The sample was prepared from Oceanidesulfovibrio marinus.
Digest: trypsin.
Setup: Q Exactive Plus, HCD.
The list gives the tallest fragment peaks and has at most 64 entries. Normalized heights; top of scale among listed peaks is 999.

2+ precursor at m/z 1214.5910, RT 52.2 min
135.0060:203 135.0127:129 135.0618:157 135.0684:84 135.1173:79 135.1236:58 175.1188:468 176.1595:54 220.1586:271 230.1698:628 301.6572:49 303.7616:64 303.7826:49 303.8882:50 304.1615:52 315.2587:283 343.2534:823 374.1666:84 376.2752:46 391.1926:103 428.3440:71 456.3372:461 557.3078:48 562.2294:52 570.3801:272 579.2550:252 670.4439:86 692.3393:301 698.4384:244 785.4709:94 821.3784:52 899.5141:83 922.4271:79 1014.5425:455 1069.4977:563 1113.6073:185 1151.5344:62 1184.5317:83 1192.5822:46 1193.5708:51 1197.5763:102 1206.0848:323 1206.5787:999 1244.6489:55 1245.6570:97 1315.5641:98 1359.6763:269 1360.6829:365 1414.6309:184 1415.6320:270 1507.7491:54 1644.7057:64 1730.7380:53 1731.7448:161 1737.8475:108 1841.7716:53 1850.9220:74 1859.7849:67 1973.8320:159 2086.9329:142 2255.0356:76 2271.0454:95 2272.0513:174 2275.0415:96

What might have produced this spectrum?
(tmt)-LLNQSNDVMDFTELGMSER (99%)

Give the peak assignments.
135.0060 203 ?
135.0127 129 ?
135.0618 157 ?
135.0684 84 ?
135.1173 79 ?
135.1236 58 ?
175.1188 468 y1
176.1595 54 ?
220.1586 271 ?
230.1698 628 intact tag
301.6572 49 ?
303.7616 64 ?
303.7826 49 ?
303.8882 50 ?
304.1615 52 y2
315.2587 283 a1
343.2534 823 b1
374.1666 84 y3-NH3
376.2752 46 ?
391.1926 103 y3
428.3440 71 a2
456.3372 461 b2
557.3078 48 ?
562.2294 52 y5-NH3
570.3801 272 b3
579.2550 252 y5
670.4439 86 a4
692.3393 301 y6
698.4384 244 b4
785.4709 94 b5
821.3784 52 y7
899.5141 83 b6
922.4271 79 y8
1014.5425 455 b7
1069.4977 563 y9
1113.6073 185 b8
1151.5344 62 ?
1184.5317 83 y10
1192.5822 46 ?
1193.5708 51 ?
1197.5763 102 ?
1206.0848 323 ?
1206.5787 999 ?
1244.6489 55 b9
1245.6570 97 ?
1315.5641 98 y11
1359.6763 269 b10
1360.6829 365 b10 M+1
1414.6309 184 y12
1415.6320 270 y12 M+1
1507.7491 54 ?
1644.7057 64 ?
1730.7380 53 y15
1731.7448 161 ?
1737.8475 108 ?
1841.7716 53 y16-NH3
1850.9220 74 ?
1859.7849 67 ?
1973.8320 159 ?
2086.9329 142 ?
2255.0356 76 ?
2271.0454 95 ?
2272.0513 174 ?
2275.0415 96 ?

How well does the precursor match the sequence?
Since the calculated m/z is 1214.5879, the error works out to +2.5 ppm.

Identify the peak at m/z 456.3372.
You are looking at b2 at m/z 456.3372, which corresponds to the first 2 residues (LL), charge 1+.

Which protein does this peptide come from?
General secretion pathway protein GspE (DQK91_08705, A0A6P1ZHJ6), residues 309 to 327.

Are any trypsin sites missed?
No.